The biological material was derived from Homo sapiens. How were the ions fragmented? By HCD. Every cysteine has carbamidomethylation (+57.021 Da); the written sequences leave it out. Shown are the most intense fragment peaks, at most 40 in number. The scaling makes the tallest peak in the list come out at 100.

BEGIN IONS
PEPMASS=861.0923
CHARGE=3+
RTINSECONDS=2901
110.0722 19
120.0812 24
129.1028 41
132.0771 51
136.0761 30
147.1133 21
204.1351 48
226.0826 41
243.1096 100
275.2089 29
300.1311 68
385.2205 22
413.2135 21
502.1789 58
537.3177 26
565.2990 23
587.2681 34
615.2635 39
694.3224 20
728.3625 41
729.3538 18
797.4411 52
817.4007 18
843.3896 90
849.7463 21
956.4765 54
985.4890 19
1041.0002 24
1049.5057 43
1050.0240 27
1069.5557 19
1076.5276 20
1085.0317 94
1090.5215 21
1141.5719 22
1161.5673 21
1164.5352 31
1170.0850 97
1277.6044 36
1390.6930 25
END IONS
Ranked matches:
- NQGIAQEEALHLIDEMDLNGDKK (highly likely)
Mods: none
Molecular formula: C108H177N31O40S
Precursor mass error: +2.4 ppm
Cleavages seen: 9 of 22
Protein's organism: Homo sapiens
Neutral mass: 2580.255 Da
Order not fixed by the main ion series: N1-Q2, A5-Q6, E7-H11, I13-D14, E15-D21
Fragment annotation: 147.1133 = y1, 275.2089 = y2, 1049.5057 = y9, 1277.6044 = y11, 1390.6930 = y12, 985.4890 = y17²⁺, 1085.0317 = y19²⁺, 1141.5719 = y20²⁺, 1170.0850 = y21²⁺, 243.1096 = b2, 300.1311 = b3, 413.2135 = b4, 129.1028 = y1-H2O, 1041.0002 = y18-NH3²⁺, 1076.5276 = y19-NH3²⁺, 1161.5673 = y21-NH3²⁺, 226.0826 = b2-NH3, 385.2205 = a4, 110.0722 = imm. H